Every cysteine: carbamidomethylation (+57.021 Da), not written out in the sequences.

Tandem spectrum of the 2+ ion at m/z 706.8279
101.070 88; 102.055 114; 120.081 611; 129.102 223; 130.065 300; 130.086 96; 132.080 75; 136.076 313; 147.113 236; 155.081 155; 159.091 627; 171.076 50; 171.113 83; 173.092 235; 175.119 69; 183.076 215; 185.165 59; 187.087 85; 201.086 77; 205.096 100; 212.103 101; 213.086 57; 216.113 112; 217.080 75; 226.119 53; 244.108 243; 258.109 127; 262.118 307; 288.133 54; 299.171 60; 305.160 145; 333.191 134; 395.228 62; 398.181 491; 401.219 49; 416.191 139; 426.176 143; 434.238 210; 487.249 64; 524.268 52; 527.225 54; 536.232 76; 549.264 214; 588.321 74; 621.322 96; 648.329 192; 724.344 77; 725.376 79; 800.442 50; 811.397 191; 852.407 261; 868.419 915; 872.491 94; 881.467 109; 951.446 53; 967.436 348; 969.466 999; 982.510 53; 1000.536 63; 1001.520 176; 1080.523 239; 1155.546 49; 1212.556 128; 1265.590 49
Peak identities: {"147.113": "y1 +K", "333.191": "y2 +W", "434.238": "y3 +T", "549.264": "y4 +D", "648.329": "y5 +V", "811.397": "y6 +Y", "868.419": "y7 +G", "969.466": "y8 +T", "1155.546": "y9 +W", "1212.556": "y10 +G", "201.086": "b2 +EA", "258.109": "b3 +G", "129.102": "y1-H2O", "130.086": "y1-NH3", "951.446": "y8-H2O", "1265.590": "y11-H2O", "183.076": "b2-H2O", "426.176": "b4-H2O", "527.225": "b5-H2O", "102.055": "a1", "173.092": "a2", "216.113": "GW-CO internal", "217.080": "DT internal", "244.108": "GW internal", "288.133": "WT internal", "416.191": "AGWT internal", "136.076": "imm(Y)", "159.091": "imm(W)"}
ID: EAGWTGYVDTWK - confident, 99%
Modified residues: none | Monoisotopic mass: 1411.6408 Da | Precursor mass error: +0.3 ppm | Share of listed intensity explained: 56% | Cleavages seen: 10 of 11 | Order not shown by the fragments: E1-A2
Another precursor seems to contribute: FGGALDGAAEEFTK (2+, m/z 706.84): b2 205.096, b3 262.118, y3 395.228, y4 524.268, y6 724.344, y8 852.407, y9 967.436, y10 1080.523

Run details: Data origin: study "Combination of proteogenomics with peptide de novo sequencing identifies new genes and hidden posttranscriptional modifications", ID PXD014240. Taxonomy: Sordaria macrospora. Conditions of this sample: strain: R19027 (wild type); genotype: wild type; genome: PRJNA391581; material: mycelium; time: 7 days; medium: BMM liquid medium; method: trypsin digestion, pH 8. For digestion, trypsin was used.